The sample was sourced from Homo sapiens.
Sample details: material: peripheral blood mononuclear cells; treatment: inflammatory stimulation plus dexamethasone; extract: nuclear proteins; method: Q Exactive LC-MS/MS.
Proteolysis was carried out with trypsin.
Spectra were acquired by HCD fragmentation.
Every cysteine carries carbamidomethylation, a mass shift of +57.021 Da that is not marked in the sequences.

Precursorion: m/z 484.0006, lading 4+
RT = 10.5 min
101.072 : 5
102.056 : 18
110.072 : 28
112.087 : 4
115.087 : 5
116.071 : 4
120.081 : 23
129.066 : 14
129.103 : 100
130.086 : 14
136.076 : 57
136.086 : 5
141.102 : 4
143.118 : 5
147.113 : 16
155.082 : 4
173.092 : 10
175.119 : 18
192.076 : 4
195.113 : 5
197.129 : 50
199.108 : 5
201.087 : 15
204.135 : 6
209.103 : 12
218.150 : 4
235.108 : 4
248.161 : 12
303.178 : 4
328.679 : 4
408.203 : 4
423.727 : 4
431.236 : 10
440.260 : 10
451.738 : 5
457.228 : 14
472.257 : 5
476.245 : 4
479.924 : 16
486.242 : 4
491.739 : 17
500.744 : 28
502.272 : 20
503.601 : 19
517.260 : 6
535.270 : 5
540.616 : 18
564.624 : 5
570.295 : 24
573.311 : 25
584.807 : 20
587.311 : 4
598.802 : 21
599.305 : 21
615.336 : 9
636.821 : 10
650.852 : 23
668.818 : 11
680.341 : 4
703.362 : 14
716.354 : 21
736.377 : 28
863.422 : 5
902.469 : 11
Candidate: [Gln->pyro-Glu]-QLAEAHAQAKAQAEREAK
Assignment confidence: almost certain, 98%
Competing matches: none close
Modifications: cyclisation to pyroglutamate on the N-terminus
Intensity explained: 38%
Bonds covered: 8 of 17
Precursor neutral mass: 1931.973 Da
Residues the ladder does not order: Q1-L2, A3-E4, Q8-K10, A11-E16
Assignments: 101.07 imm(Q), 102.06 imm(E), 110.07 imm(H), 112.09 imm(R-17), 129.10 y1-18, 130.09 y1-17, 147.11 y1, 197.13 a2, 218.15 y2, 451.74 y8^2+, 479.92 y13^3+, 503.60 y14^3+, 570.30 y16^3+, 615.34 y11^2+, 650.85 y12^2+, 902.47 y8
Looks chimeric with: RRLDDQESPVYAAQQR/4 at m/z 483.75, with 175.12 y1, 303.18 y2, 431.24 y3, 502.27 y4, 573.31 y5, 736.38 y6